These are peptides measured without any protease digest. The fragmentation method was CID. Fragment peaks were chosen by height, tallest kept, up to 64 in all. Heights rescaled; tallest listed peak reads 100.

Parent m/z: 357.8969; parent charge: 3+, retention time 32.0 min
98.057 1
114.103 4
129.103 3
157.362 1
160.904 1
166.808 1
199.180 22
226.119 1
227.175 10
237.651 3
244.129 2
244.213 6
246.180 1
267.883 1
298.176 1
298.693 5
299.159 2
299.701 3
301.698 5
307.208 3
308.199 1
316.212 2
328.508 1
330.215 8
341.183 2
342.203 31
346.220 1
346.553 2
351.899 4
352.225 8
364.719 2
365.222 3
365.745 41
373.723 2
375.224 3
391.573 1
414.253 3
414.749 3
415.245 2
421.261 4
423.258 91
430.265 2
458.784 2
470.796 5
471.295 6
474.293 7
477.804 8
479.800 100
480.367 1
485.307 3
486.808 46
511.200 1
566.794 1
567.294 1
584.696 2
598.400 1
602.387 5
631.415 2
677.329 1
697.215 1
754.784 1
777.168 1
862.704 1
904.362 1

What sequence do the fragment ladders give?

The precursor has m/z 357.8969 and charge 3+, which gives a neutral mass of 1070.669 Da.

Starting from water plus a proton (19.018), the y series reads from the C-terminus:
y2 246.180: +227.162 = a gap, perhaps K + V
y3 375.224: +129.044 = E
y4 474.293: +99.069 = V
y5 602.387: +128.094 = K
Last y ion to MH+: 469.29 = an open gap

Reading the b ions from the N-terminus, with a proton (1.007) as the start:
b2 227.175: +226.168 = possibly L/I + L/I
b3 342.203: +115.028 = D

Joining the ladders at b 342.203 and y 602.387: 128.09 = K

So far the sequence reads (226.168 Da)DKKVE(227.162 Da), with masses in place of the unread parts.

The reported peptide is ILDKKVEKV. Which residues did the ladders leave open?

IL weighs 226.168, for the gap of 226.168.
KV weighs 227.163, for the gap of 227.162.
Calculated mass 1070.670 Da; observed 1070.669 Da.

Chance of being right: 0.99
Explained peaks: {"246.180": "y2 +KV", "375.224": "y3 +E", "474.293": "y4 +V", "237.651": "y4²⁺", "602.387": "y5 +K", "301.698": "y5²⁺", "365.745": "y6²⁺ +K", "423.258": "y7²⁺ +D", "479.800": "y8²⁺ +L", "227.175": "b2 +IL", "342.203": "b3 +D", "299.701": "b5²⁺ +KK", "477.804": "b8²⁺ +VEK", "414.253": "y7-H2O²⁺", "414.749": "y7-NH3²⁺", "470.796": "y8-H2O²⁺", "199.180": "a2", "352.225": "prec-NH3³⁺", "244.129": "internal DK", "471.295": "internal DKKV", "485.307": "internal LDKK"}